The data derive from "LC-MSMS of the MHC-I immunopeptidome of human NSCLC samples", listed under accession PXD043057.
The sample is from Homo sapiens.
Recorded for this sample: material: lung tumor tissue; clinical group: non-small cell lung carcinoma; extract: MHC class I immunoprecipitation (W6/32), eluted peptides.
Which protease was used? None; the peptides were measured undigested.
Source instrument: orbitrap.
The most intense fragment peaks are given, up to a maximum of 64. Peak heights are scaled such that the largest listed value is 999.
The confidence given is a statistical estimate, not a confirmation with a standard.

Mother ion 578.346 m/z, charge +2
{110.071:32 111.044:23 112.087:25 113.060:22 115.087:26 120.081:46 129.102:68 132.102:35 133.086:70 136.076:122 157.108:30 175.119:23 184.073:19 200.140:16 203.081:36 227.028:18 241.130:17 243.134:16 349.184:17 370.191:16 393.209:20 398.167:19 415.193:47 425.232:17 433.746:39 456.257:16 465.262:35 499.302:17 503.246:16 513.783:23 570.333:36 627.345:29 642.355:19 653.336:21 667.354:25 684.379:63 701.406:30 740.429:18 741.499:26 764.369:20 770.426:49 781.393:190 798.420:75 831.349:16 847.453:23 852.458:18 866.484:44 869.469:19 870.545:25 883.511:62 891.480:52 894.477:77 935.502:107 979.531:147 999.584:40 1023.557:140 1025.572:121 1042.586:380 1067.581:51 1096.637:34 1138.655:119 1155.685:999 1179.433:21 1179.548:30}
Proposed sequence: REEIRNIIL (99%)
Mods: none | Molecular formula: C50H90N16O15 | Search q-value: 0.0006 | Organism: Homo sapiens | Precursor neutral mass: 1154.677 Da | Order not fixed by the main ion series: I4-R5
Peak labels: 112.087 immonium R-NH3; 132.102 y1; 398.167 b3-NH3; 415.193 b3; 456.257 b7++; 667.354 b5-NH3; 684.379 b5; 741.499 y6; 770.426 a6; 781.393 b6-NH3; 798.420 b6; 870.545 y7; 894.477 b7-NH3; 999.584 y8; 1155.685 parent